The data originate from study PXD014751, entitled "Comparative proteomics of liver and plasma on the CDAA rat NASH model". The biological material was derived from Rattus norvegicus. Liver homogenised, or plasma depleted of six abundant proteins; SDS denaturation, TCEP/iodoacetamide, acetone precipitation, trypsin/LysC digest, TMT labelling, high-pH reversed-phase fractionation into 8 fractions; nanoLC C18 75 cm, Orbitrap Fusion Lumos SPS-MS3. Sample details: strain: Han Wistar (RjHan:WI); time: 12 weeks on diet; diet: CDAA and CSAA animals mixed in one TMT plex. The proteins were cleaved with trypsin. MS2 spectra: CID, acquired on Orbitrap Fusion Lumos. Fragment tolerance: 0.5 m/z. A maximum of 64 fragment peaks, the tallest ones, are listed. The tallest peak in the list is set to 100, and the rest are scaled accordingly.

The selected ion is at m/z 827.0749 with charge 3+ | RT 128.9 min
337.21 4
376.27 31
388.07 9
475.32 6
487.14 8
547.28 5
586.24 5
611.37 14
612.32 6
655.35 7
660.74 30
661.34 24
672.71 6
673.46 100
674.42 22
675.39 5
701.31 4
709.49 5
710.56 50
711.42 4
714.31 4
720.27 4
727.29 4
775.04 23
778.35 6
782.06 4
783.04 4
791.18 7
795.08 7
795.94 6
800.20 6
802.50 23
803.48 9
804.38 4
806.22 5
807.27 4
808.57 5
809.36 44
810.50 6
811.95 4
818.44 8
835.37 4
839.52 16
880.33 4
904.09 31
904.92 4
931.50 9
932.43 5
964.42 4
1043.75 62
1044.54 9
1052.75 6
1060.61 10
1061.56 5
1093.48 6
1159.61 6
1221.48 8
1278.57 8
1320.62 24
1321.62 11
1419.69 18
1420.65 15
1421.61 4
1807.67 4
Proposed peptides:
1. [+229.1629]-M[+15.9949]EEAEEEQVVEEEPTVK[+229.1629] 0.99
Molecular formula: C99[13C]8H173N21[15N]2O41S
Calculated mass: 2478.2089 Da
Precursor error: -2.4 ppm
Backbone bonds with an ion: 11 of 16
Protein: Nucleolar protein 58 (Nop58, Q9QZ86)
Position in protein: 474-490
Order not fixed by the main ion series: M1-E5, P14-T15
Assigned peaks:
  337.21 y4++
  376.27 y1
  475.32 y2
  611.37 b8++
  655.35 y4-H2O
  660.74 b9++
  673.46 y4
  674.42 y4 13C
  701.31 b10-H2O++
  710.56 b10++
  775.04 b11++
  802.50 y5
  803.48 y5 13C
  835.37 b5
  839.52 b12++
  904.09 b13++
  931.50 y6
  932.43 y6 13C
  964.42 b6
  1043.75 b16-H2O++ or y16-NH3++
  1060.61 y7
  1061.56 y7 13C
  1093.48 b7
  1159.61 y8
  1221.48 b8
  1320.62 b9
  1321.62 b9 13C
  1419.69 b10
  1420.65 b10 13C